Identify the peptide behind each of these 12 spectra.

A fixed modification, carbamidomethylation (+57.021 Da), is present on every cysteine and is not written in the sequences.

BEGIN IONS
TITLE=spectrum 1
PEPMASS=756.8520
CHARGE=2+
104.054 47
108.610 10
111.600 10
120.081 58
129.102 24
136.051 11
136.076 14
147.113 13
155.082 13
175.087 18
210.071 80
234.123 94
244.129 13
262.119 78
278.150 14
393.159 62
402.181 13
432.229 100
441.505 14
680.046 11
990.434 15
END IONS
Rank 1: NFMIQGGGFEPGMK
Est. probability: 90%
Next best: none in contention
Mods: none; Molecular formula: C67H101N17O19S2; Precursor mass error: -0.4 ppm; Neutral mass: 1511.689 Da
Matched peaks: y4 (432.23); a2 (234.12); b2 (262.12); b3 (393.16); Imm-F (120.08); Imm-M (104.05); y1-H2O (129.10); y10-NH3 (990.43); int PG (155.08); y1 (147.11)

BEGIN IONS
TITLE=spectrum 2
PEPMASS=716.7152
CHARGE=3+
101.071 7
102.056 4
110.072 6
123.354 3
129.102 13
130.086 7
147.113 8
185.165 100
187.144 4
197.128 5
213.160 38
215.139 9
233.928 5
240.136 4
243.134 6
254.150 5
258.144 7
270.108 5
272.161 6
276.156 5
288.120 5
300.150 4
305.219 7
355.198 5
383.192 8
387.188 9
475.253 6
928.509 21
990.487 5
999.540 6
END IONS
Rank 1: VLEGTIVQGDHAPAALTAQEK
Est. probability: 90%
Next best: none in contention
Mods: none; Molecular formula: C93H154N26O32; Precursor mass error: +0.7 ppm; Neutral mass: 2147.124 Da
Matched peaks: a2 (185.17); b2 (213.16); y9 (928.51); y1-H2O (129.10); int TI (215.14); y3-NH3 (387.19); y1 (147.11); y2-H2O (258.14); Imm-Q (101.07); y1-NH3 (130.09); Imm-H (110.07); y4 (475.25); int LE (243.13); int GTI (272.16); int EGT-H2O (270.11); int TI-H2O (197.13); y2 (276.16); int GTI-H2O (254.15); int EGT (288.12); int APA (240.14); Imm-E (102.06); int TI-CO (187.14)

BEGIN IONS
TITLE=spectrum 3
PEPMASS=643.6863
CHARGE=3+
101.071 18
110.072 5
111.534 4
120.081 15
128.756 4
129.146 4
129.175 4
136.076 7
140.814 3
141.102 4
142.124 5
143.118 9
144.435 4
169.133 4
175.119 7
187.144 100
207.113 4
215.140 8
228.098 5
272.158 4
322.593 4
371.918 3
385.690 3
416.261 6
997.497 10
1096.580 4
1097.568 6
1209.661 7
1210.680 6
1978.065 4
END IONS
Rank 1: TLGTSFIIVTHDLDLAGR
Est. probability: 90%
Next best: none in contention
Mods: none; Molecular formula: C86H141N23O27; Precursor mass error: +0.2 ppm; Neutral mass: 1928.037 Da
Matched peaks: a2 (187.14); Imm-F (120.08); y9 (997.50); b2 (215.14); y11 (1209.66); y1 (175.12); y4 (416.26); Imm-H (110.07); y10 (1096.58); b3 (272.16)

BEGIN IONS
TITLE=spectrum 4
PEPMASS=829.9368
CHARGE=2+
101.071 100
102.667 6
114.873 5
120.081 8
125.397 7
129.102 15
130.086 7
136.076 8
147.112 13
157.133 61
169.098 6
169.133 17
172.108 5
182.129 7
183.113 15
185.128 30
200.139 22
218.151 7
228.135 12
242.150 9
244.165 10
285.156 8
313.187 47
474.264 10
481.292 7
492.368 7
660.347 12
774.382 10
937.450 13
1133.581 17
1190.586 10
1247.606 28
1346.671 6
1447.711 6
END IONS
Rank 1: AIQVGGPVYNWGQAAK
Est. probability: 99%
Next best: none in contention
Mods: none; Molecular formula: C76H115N21O21; Precursor mass error: +0.8 ppm; Neutral mass: 1657.859 Da
Matched peaks: Imm-Q (101.07); a2 (157.13); b3 (313.19); b2 (185.13); y12 (1247.61); y2-H2O (200.14); y10 (1133.58); y1-H2O (129.10); y8 (937.45); y1 (147.11); int QV (228.14); y6 (660.35); y7 (774.38); y11 (1190.59); y5 (474.26); int IQ (242.15); Imm-Y (136.08); int QVG (285.16); y1-NH3 (130.09); y2 (218.15); y13 (1346.67)

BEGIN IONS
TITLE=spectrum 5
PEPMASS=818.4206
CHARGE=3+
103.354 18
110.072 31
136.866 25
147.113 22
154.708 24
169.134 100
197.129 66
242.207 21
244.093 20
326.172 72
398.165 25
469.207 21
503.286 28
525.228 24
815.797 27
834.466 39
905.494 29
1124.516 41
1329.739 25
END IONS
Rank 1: ENTAAIHCQVPVEVAAFLLNEK
Est. probability: 90%
Next best: none in contention
Mods: only the fixed ones; Molecular formula: C108H173N29O34S; Precursor mass error: -0.8 ppm; Neutral mass: 2452.240 Da
Matched peaks: int VP-CO (169.13); int PVE (326.17); int VP (197.13); b10 (1124.52); y7 (834.47); Imm-H (110.07); y8 (905.49); y4 (503.29); b4-H2O (398.17); y12 (1329.74); y1 (147.11); b5-H2O (469.21); b2 (244.09)

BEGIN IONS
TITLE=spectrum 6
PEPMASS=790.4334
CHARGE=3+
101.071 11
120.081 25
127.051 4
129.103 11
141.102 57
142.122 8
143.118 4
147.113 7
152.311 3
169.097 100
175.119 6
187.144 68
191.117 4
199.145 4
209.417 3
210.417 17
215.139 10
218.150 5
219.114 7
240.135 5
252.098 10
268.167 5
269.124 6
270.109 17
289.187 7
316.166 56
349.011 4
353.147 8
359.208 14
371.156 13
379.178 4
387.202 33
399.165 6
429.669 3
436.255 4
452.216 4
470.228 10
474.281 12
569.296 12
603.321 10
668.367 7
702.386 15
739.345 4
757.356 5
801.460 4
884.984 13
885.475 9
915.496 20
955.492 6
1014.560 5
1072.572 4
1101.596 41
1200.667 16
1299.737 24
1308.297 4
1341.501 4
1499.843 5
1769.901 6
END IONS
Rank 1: TIPAFAPGDTVVVSVNVVEGNRK
Est. probability: 99%
Next best: none in contention
Mods: none; Molecular formula: C105H173N29O33; Precursor mass error: +1.4 ppm; Neutral mass: 2368.278 Da
Matched peaks: a2 (187.14); int PAF (316.17); y10 (1101.60); int PAFA (387.20); Imm-F (120.08); y12 (1299.74); y8 (915.50); int PGD (270.11); y11 (1200.67); y6 (702.39); y17^2+ (884.98); int PGDT (371.16); y4 (474.28); int PGDTVV (569.30); y1-H2O (129.10); b2 (215.14); y5 (603.32); y1 (147.11); y14 (1499.84); y9 (1014.56); y7 (801.46)

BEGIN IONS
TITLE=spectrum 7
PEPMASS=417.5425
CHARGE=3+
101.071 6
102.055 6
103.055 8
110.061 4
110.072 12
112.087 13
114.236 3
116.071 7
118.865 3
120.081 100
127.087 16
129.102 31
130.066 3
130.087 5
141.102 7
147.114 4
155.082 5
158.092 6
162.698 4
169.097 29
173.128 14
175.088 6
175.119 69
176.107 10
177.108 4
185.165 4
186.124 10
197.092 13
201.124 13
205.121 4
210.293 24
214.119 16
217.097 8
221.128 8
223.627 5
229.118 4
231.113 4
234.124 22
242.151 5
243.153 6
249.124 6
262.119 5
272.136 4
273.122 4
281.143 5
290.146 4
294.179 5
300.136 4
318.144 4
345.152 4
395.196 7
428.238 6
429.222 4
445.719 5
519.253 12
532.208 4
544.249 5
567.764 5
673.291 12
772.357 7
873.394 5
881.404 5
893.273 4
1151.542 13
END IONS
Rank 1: VNFTVEDRDR
Est. probability: 99%
Next best: none in contention
Mods: none; Molecular formula: C52H83N17O19; Precursor mass error: +0.4 ppm; Neutral mass: 1249.606 Da
Matched peaks: Imm-F (120.08); y1 (175.12); int NF-CO (234.12); b2 (214.12); int TV-CO (173.13); Imm-R-NH3 (112.09); y9 (1151.54); b2-NH3 (197.09); int TV (201.12); y8^2+ (519.25); y5-NH3 (673.29); a2 (186.12); int FT-CO (221.13); y6^2+ (395.20); y6-NH3 (772.36); y3-H2O (428.24); y1-NH3 (158.09); int FT (249.12); Imm-E (102.06); int NF (262.12); y4-NH3 (544.25); y9-NH3^2+ (567.76); y3^2+ (223.63); y4^2+ (281.14); y7^2+ (445.72); int VE (229.12); y2-NH3 (273.12); y2-H2O (272.14); int FT-H2O (231.11); y2 (290.15); y3-NH3 (429.22)

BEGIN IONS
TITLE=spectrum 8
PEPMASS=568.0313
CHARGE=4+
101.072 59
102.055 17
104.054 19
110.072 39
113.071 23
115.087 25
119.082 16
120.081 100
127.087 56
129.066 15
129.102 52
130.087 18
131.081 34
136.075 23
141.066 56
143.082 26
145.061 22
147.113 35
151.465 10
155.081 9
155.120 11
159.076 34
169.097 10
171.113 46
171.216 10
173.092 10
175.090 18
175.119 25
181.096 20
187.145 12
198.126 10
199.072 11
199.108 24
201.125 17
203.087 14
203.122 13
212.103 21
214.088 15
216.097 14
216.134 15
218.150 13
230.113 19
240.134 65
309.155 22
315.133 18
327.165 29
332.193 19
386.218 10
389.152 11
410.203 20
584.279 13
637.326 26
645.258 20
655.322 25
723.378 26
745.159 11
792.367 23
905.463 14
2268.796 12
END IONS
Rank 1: GTVPTQTASGAFM(ox)VLHAHDNAK
Est. probability: 90%
Next best: none in contention
Mods: oxidation on M13; Molecular formula: C97H153N29O32S; Precursor mass error: +0.2 ppm; Neutral mass: 2268.096 Da
Matched peaks: Imm-F (120.08); b3-H2O (240.13); Imm-Q (101.07); b2-H2O (141.07); y1-H2O (129.10); Imm-H (110.07); y1 (147.11); b2 (159.08); a2 (131.08); int PTQ (327.17); y6 (655.32); int PTQ-H2O (309.16); Imm-M (104.05); y3 (332.19); y1-NH3 (130.09); y2-NH3 (201.13); int ASG (216.10); y8 (905.46); y5 (584.28); y2 (218.15)

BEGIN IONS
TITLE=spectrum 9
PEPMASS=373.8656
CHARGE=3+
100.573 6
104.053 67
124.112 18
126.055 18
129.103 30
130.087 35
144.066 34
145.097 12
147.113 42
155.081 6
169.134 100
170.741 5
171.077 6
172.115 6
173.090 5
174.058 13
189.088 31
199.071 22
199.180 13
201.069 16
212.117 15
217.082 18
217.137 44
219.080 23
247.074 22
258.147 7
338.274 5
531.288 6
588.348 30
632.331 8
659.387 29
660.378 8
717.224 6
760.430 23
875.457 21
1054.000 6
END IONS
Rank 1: IMDTAGRVEK
Est. probability: 99%
Next best: none in contention
Mods: none; Molecular formula: C46H82N14O16S; Precursor mass error: -0.4 ppm; Neutral mass: 1118.575 Da
Matched peaks: Imm-M (104.05); a2 (217.14); y1 (147.11); y1-NH3 (130.09); y5 (588.35); y1-H2O (129.10); y6 (659.39); y7 (760.43); y8 (875.46); y2-H2O (258.15)

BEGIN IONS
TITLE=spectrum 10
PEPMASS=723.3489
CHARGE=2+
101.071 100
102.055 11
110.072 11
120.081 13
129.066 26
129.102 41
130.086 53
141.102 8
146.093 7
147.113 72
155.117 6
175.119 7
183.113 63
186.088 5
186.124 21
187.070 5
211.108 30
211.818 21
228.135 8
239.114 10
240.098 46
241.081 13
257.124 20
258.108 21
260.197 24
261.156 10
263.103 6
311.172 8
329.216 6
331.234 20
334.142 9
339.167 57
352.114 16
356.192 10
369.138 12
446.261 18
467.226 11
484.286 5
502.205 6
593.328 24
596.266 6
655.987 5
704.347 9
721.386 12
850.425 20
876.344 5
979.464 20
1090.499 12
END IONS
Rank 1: (pyro)-QVQQEEQFDAIK
Est. probability: 99%
Next best: none in contention
Mods: cyclisation to pyroglutamate on the N-terminus; Molecular formula: C63H96N16O23; Precursor mass error: -0.1 ppm; Neutral mass: 1444.683 Da
Matched peaks: Imm-Q (101.07); y1 (147.11); a2 (183.11); b3 (339.17); y1-NH3 (130.09); int QE-H2O (240.10); y1-H2O (129.10); b2 (211.11); y5 (593.33); y2 (260.20); int QE (258.11); y3 (331.23); int QQ (257.12); y8 (979.46); y7 (850.43); y4 (446.26); Imm-F (120.08); y6 (721.39); y9-NH3 (1090.50); b4 (467.23); Imm-E (102.06); int VQQ (356.19); int FDA (334.14); a3 (311.17); int VQ (228.14); int FD (263.10); b5 (596.27); int DA (187.07)

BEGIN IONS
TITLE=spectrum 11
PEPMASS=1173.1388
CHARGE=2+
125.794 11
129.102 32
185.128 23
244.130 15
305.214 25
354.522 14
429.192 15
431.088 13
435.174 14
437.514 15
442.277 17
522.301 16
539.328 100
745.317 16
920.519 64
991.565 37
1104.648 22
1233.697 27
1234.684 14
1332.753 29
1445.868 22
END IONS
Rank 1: LAEDKDLDLVEIAPNAVPPVAR
Est. probability: 90%
Next best: none in contention
Mods: none; Molecular formula: C104H173N27O34; Precursor mass error: -0.3 ppm; Neutral mass: 2344.263 Da
Matched peaks: y5 (539.33); y9 (920.52); y10 (991.57); y13 (1332.75); y12 (1233.70); b2 (185.13); y11 (1104.65); y14 (1445.87); y4 (442.28); y5-NH3 (522.30); b4 (429.19); int DK (244.13)

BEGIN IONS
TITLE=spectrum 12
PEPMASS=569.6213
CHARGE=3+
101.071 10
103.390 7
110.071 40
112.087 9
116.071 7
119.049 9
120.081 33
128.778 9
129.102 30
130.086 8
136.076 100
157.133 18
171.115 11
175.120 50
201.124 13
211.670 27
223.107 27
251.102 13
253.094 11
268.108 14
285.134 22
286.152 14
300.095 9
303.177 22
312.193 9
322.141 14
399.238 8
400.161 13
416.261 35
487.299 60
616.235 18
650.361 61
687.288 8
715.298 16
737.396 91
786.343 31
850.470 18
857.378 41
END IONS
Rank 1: FHDSEVAALSYALQR
Est. probability: 99%
Next best: none in contention
Mods: none; Molecular formula: C76H115N21O24; Precursor mass error: -0.2 ppm; Neutral mass: 1705.842 Da
Matched peaks: Imm-Y (136.08); y6 (737.40); y5 (650.36); y4 (487.30); y1 (175.12); b8 (857.38); Imm-H (110.07); y3 (416.26); Imm-F (120.08); b7 (786.34); int SY-CO (223.11); b2 (285.13); y2 (303.18); b5 (616.24); y7 (850.47); b6 (715.30); int SYA (322.14); y2-NH3 (286.15); int SY (251.10); int LS (201.12); b3 (400.16); int HD (253.09); Imm-Q (101.07); Imm-R-NH3 (112.09); y3-NH3 (399.24)

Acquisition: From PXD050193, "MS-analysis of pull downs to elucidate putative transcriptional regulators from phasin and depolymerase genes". The biological source of the sample is Cupriavidus necator H16. Promoter pull-down assays with crude protein extracts of a Ralstonia eutropha (Cupriavidus necator) H16-derived PHA copolymer-producing strain were used to find putative transcriptional regulators of the phasin gene phaP1 and the depolymerase genes phaZ3 and phaZ5. Extracts came from the growth phase (24 h, basal PHA) and the PHA-accumulation phase (72 h) on canola oil. Proteolytic enzyme: trypsin. These spectra were measured on Q Exactive HF. Peaks come from MaxQuant's processed lists, in which most multiply charged fragments are given as 1+.